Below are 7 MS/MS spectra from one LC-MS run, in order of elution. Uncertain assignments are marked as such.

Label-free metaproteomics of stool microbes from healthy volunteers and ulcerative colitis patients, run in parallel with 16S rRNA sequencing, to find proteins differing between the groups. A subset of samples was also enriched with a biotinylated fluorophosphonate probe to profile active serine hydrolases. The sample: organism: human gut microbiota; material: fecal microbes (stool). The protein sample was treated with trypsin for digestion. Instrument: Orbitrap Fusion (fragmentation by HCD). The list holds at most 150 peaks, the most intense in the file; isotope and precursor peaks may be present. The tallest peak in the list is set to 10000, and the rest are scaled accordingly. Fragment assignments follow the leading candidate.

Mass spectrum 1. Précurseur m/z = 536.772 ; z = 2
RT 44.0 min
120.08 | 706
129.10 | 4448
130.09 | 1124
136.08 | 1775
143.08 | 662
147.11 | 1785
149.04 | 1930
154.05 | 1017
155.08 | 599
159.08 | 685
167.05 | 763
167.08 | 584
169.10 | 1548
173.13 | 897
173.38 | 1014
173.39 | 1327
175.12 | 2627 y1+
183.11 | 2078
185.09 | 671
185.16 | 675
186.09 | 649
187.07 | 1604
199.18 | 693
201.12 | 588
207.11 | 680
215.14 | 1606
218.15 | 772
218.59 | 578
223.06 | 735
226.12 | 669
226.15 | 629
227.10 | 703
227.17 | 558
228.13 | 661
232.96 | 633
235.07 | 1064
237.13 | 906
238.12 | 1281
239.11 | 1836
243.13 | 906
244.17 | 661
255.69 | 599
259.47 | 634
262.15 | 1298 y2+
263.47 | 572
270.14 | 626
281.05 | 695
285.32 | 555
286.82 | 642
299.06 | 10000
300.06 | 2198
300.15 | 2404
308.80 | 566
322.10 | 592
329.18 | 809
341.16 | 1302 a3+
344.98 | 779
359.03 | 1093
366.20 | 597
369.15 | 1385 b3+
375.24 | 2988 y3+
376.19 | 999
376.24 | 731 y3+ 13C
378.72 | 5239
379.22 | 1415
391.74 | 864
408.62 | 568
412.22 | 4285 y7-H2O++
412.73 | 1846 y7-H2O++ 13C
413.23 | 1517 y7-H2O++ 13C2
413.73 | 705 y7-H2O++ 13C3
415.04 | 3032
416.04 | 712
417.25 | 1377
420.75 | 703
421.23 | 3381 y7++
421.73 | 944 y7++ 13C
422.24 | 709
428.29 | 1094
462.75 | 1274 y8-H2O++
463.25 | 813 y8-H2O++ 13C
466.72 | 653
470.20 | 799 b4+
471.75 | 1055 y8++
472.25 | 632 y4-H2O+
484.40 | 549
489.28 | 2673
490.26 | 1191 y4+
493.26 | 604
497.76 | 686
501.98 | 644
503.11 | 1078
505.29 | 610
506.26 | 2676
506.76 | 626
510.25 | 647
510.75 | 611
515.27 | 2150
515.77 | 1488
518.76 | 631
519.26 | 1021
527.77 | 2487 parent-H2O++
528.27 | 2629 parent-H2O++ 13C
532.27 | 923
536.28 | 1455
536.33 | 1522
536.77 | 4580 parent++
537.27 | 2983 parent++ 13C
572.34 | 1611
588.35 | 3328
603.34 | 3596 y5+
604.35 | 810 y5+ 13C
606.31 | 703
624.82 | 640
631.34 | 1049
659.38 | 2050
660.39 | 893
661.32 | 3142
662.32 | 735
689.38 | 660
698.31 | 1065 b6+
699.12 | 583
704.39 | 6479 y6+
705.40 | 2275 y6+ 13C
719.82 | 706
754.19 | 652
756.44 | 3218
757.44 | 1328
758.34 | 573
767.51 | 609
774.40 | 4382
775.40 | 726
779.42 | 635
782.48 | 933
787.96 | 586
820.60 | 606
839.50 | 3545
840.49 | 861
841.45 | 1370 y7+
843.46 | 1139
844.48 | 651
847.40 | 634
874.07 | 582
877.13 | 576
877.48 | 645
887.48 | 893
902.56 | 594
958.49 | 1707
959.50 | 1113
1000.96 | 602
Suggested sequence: (carb)-STHTLDLSR
Confidence in the match: 0.85
Calculated monoisotopic mass: 1071.5309 Da

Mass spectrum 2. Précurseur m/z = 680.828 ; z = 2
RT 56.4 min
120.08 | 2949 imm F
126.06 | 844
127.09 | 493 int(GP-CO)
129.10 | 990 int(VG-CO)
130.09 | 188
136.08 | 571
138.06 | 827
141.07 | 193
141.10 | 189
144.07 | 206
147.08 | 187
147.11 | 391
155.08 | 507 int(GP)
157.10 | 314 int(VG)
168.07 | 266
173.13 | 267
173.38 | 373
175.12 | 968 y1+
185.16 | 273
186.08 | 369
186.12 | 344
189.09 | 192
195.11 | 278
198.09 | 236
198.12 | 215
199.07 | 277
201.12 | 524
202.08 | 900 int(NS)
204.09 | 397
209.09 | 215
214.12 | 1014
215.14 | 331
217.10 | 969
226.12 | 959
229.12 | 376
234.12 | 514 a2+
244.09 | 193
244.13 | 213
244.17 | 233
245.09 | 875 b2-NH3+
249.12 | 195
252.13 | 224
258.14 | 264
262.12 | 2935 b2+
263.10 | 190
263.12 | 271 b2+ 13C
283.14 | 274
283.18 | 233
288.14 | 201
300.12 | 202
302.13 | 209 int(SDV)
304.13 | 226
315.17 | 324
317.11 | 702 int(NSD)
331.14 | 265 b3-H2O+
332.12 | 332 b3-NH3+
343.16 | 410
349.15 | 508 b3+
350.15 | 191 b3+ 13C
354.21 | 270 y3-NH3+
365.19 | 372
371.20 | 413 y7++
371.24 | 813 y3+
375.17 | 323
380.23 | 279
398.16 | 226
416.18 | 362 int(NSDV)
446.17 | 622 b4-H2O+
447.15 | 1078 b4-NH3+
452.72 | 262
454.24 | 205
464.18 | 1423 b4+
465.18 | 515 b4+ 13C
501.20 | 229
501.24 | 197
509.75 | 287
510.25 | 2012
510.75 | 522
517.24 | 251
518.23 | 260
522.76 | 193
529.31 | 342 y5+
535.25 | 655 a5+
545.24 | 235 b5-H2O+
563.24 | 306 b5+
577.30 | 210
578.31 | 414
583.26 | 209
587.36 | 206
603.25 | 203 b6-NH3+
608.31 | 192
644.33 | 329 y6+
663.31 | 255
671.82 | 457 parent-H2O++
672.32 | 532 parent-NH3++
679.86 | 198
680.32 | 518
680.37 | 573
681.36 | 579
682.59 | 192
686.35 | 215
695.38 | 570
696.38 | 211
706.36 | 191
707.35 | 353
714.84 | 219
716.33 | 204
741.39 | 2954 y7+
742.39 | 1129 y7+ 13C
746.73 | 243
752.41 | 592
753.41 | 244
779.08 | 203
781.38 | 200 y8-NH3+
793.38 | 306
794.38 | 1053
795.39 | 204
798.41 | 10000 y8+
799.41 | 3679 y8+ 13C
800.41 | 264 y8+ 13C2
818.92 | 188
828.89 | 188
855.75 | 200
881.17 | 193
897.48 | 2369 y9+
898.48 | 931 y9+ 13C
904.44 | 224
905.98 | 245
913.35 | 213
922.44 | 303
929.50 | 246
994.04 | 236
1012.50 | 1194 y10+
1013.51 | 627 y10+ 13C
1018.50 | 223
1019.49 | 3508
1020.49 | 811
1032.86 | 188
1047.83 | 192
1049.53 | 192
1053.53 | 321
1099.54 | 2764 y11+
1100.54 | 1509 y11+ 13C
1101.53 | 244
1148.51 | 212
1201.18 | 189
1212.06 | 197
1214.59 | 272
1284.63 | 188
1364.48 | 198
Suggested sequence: FNSDVGPS(fo)GTPVR
Confidence in the match: 0.85
Other contenders: FNSDVGPSGT(fo)PVR (0.05)
These differ only in where the modification sits.
Calculated monoisotopic mass: 1359.6419 Da

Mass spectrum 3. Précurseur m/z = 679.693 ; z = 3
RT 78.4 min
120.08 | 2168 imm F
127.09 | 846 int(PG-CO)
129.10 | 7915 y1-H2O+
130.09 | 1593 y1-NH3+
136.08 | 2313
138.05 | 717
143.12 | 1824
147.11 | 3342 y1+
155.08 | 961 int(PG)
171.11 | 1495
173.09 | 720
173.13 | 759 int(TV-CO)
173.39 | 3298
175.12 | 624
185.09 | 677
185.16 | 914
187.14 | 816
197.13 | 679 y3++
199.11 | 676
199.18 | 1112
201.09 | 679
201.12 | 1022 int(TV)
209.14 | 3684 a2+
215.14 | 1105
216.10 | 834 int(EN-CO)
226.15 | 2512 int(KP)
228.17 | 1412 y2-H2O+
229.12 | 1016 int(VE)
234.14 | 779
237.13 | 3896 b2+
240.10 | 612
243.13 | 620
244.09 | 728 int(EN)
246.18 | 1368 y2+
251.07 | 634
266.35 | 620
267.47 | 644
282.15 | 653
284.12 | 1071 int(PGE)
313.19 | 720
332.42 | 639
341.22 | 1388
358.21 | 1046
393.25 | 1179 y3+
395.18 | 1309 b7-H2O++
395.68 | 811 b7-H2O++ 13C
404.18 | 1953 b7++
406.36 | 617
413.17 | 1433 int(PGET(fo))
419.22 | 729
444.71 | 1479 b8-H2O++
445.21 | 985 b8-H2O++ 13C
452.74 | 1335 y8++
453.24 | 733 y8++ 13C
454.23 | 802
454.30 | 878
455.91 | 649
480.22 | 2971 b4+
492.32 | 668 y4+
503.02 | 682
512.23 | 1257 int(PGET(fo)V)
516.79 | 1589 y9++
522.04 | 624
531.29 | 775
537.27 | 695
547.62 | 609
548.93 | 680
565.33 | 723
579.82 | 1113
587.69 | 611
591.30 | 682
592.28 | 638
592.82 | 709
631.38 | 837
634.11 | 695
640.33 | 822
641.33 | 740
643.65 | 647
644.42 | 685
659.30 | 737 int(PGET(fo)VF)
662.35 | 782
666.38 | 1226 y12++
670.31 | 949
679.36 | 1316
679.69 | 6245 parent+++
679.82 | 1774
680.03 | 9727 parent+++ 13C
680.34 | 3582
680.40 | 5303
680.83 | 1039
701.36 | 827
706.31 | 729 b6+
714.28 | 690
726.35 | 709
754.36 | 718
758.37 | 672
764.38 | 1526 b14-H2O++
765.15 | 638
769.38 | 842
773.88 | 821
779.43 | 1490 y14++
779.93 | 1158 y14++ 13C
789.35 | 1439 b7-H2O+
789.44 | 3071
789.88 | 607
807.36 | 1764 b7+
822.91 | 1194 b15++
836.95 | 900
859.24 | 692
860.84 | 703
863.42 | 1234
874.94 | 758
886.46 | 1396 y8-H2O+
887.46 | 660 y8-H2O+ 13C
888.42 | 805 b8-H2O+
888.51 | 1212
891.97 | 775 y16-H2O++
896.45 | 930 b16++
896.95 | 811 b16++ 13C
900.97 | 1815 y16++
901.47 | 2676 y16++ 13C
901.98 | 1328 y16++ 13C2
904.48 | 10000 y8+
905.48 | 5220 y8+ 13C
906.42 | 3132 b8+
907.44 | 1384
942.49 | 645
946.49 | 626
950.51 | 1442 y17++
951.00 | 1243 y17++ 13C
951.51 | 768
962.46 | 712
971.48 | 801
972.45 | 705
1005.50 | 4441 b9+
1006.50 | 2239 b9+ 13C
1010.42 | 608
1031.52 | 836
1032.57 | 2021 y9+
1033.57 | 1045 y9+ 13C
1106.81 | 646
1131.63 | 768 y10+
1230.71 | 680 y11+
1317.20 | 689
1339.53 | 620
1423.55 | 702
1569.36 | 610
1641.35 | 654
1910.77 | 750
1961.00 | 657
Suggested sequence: HVENPETVVKPGET(fo)VFVK
Confidence in the match: 0.85
Calculated monoisotopic mass: 2036.0579 Da

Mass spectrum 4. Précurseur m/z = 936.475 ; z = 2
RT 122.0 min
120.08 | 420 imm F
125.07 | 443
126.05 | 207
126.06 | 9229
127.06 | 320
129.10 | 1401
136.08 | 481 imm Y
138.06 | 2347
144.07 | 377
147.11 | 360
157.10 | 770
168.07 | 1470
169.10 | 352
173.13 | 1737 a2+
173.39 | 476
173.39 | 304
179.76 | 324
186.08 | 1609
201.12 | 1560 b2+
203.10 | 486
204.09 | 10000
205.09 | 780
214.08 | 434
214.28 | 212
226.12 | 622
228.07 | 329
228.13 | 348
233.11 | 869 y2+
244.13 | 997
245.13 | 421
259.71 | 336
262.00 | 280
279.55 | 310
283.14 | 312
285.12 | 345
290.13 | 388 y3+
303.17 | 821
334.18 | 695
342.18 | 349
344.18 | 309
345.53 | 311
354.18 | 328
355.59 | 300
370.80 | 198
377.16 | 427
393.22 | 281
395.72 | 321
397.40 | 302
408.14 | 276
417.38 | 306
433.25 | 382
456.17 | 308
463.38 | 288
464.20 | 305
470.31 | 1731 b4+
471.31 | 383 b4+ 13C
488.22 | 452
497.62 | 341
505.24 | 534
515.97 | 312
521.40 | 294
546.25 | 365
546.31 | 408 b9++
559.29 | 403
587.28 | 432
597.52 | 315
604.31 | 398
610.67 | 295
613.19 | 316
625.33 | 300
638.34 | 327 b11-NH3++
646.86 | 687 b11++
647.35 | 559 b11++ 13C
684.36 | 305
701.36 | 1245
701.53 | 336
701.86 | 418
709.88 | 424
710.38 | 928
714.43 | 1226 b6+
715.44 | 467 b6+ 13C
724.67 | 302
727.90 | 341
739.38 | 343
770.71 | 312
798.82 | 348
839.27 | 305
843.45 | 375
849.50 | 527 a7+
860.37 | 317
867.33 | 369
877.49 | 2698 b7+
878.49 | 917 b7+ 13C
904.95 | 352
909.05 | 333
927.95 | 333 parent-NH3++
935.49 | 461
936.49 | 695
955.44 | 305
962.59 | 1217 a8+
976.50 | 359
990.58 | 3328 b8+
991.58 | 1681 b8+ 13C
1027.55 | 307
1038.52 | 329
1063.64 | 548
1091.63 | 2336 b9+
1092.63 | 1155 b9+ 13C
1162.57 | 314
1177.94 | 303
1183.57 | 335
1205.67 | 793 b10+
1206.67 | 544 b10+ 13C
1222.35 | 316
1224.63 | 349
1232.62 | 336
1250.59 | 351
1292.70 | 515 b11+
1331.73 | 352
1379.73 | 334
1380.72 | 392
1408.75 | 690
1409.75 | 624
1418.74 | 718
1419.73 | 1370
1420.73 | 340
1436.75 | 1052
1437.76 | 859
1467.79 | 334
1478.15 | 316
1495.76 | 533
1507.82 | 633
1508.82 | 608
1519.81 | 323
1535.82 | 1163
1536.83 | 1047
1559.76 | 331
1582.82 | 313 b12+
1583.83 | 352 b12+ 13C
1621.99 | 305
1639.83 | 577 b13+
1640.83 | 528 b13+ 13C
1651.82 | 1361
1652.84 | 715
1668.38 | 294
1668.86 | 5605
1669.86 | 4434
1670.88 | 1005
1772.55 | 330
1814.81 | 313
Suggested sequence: TVIRPFYLTNSS(hexnac)GVD
Confidence in the match: 0.40
Other contenders: TVIRPFYLTN(hexnac)SSGVD (0.25); TVIRPFYLTNS(hexnac)SGVD (0.20)
These differ only in where the modification sits.

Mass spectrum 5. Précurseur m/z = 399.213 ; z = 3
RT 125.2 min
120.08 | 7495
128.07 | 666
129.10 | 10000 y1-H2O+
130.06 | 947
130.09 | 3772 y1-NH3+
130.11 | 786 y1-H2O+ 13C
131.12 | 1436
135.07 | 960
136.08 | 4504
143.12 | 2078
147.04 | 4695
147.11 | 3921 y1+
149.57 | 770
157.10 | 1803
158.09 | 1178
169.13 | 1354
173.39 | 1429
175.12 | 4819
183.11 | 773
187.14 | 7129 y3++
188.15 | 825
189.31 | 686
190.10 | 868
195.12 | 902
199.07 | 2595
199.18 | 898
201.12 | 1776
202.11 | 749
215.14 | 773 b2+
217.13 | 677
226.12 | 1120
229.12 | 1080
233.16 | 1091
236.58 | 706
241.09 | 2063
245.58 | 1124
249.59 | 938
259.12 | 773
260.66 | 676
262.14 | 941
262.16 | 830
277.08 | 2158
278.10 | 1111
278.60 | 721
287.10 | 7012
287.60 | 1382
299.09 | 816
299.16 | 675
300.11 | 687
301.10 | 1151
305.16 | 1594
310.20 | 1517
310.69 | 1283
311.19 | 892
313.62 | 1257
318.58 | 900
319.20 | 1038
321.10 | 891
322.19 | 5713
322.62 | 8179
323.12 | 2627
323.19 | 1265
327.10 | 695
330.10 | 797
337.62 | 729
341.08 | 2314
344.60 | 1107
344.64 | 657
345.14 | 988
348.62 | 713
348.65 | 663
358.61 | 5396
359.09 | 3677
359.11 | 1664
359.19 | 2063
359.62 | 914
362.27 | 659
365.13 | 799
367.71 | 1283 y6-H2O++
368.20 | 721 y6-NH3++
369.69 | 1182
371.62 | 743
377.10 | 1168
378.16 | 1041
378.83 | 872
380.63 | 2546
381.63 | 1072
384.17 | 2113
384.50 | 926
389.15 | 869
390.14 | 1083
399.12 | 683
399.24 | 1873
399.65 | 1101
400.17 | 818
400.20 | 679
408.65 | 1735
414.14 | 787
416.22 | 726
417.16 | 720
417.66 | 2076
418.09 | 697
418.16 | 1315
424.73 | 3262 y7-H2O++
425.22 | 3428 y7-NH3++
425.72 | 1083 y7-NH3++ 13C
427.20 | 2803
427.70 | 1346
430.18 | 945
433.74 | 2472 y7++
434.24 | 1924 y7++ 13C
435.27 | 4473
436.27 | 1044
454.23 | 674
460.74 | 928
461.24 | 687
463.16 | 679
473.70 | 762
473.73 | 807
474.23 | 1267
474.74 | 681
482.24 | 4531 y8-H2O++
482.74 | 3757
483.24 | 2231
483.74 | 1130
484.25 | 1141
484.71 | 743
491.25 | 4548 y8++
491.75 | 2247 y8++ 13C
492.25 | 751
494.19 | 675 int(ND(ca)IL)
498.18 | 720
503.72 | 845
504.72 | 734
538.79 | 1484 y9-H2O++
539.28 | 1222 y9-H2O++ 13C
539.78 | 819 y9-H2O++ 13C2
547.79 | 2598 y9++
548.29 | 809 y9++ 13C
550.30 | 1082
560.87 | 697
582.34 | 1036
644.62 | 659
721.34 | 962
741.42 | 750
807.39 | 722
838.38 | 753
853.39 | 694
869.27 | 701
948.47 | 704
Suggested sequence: TLDNDILLIK with a calcium ion in place of two protons (+37.947 Da); the site is not settled
Confidence in the match: 0.90

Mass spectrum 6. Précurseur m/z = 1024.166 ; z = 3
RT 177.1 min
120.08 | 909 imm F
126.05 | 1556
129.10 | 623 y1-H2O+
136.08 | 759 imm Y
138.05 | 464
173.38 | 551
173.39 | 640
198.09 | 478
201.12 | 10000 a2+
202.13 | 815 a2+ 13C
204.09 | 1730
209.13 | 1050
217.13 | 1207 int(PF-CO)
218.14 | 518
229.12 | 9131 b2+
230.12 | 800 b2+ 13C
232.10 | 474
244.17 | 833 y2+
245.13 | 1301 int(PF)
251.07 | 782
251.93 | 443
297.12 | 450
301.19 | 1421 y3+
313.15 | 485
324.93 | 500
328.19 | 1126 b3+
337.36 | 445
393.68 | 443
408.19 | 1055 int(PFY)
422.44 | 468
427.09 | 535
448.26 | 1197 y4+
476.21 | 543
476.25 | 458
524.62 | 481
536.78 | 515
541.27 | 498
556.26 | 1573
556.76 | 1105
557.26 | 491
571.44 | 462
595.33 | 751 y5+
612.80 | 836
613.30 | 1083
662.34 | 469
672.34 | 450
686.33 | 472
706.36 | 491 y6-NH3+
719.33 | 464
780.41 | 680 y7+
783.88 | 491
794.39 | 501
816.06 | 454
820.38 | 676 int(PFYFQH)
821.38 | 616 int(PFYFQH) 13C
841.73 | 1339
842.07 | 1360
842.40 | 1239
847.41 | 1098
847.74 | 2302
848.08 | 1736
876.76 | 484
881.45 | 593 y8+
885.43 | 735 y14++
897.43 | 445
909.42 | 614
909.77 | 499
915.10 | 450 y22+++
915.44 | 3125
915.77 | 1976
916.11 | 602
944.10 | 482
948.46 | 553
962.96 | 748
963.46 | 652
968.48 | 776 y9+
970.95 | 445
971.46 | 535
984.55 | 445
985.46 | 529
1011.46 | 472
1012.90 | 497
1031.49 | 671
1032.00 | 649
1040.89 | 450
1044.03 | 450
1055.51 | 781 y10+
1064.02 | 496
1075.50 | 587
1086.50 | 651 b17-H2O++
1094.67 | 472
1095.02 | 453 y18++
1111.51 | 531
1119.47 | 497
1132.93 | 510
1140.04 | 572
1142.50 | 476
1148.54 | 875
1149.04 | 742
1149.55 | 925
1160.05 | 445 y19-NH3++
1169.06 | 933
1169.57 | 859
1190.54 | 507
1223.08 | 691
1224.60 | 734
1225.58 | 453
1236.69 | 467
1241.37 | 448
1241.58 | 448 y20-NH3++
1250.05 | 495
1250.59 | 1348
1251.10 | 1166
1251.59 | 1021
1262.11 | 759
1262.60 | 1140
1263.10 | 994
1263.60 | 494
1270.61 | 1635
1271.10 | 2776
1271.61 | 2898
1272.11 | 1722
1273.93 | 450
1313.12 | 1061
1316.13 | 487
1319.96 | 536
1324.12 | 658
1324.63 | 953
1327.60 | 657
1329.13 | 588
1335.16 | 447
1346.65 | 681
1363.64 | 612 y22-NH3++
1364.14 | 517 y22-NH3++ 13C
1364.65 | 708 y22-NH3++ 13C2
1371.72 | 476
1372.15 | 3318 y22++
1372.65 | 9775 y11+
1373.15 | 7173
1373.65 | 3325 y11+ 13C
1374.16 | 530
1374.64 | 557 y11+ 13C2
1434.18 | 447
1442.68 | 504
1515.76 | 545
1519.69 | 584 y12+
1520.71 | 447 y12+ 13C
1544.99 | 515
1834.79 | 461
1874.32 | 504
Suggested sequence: DIVPFYFQHGPHIFN(hexnac)SSTGQFFGPK
Confidence in the match: 0.85
Calculated monoisotopic mass: 3069.4661 Da

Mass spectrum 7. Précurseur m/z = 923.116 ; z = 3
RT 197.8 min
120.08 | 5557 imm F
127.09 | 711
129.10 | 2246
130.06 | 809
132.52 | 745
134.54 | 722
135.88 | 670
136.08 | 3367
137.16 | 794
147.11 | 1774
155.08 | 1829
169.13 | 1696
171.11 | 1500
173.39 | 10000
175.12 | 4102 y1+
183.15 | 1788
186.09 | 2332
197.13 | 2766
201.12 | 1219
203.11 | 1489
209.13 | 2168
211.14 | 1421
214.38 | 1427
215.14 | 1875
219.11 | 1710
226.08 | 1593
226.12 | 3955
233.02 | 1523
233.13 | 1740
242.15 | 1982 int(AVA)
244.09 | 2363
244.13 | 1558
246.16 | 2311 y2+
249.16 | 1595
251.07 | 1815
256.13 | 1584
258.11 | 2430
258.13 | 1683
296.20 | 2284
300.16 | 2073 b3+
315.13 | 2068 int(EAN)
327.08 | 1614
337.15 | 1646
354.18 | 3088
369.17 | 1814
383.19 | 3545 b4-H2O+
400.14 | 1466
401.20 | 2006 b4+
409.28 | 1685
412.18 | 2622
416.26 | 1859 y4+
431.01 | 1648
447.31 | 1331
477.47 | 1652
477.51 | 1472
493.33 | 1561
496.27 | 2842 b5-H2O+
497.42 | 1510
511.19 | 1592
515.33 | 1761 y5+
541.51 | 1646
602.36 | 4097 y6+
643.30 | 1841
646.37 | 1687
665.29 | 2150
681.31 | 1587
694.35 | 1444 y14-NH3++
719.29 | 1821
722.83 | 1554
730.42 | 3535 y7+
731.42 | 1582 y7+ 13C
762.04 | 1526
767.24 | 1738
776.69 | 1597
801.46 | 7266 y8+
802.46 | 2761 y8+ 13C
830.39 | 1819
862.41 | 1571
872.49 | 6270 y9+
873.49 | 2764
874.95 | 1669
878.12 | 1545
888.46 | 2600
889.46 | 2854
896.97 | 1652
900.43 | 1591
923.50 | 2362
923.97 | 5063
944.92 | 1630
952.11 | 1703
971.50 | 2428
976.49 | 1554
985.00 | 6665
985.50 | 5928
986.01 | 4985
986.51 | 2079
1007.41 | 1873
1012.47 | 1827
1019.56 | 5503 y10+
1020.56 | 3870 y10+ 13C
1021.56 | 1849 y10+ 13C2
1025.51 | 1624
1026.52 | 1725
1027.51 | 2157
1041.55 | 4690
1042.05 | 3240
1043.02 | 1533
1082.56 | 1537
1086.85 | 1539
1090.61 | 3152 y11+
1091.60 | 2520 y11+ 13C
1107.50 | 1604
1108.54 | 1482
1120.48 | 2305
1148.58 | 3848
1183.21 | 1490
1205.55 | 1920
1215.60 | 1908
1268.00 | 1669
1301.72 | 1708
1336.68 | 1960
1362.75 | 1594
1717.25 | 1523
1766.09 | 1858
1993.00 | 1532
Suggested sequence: ADLTIDDM(ox)DLIEANEAFAAQSVAVAR picked at isotope +2
Confidence in the match: 0.90
Calculated monoisotopic mass: 2764.3225 Da